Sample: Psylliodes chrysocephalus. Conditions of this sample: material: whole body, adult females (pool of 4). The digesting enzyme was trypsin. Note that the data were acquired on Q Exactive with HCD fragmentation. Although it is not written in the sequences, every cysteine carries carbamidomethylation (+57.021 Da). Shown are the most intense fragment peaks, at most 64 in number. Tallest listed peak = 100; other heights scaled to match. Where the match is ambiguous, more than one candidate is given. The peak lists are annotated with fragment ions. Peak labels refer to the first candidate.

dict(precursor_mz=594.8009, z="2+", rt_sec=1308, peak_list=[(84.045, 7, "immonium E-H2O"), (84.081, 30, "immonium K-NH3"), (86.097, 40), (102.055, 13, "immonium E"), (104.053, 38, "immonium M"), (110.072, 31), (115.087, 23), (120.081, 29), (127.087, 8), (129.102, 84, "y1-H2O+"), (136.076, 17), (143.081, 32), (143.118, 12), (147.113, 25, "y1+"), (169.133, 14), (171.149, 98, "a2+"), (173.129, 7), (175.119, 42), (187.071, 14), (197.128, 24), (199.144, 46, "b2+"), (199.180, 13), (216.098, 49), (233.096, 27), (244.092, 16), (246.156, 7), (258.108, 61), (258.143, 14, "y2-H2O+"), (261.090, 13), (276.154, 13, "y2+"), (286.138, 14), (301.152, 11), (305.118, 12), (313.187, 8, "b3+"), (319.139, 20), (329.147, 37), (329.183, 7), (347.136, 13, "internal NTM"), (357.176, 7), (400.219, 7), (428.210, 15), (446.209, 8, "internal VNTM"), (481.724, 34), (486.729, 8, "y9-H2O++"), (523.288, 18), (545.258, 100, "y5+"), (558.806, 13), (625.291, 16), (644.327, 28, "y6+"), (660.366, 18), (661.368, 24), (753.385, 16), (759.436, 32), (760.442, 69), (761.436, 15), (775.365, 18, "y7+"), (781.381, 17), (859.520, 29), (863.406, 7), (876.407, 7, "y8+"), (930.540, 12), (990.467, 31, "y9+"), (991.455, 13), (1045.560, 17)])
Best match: VVNTMVPGDEK
Estimated confidence: confident, 99%
Modified residues: none | Molecular formula: C50H85N13O18S | Cleavages seen: 7 of 10 | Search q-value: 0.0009 | Taxon: Psylliodes chrysocephalus | Neutral mass: 1187.587 Da
Apparently also in the isolation window: AADAVVDEIKR, 2+, precursor 593.83. Ions: 143.081 = b2+ | 175.119 = y1+ | 258.108 = b3+ | 329.147 = b4+ | 660.366 = y5+ | 759.436 = y6+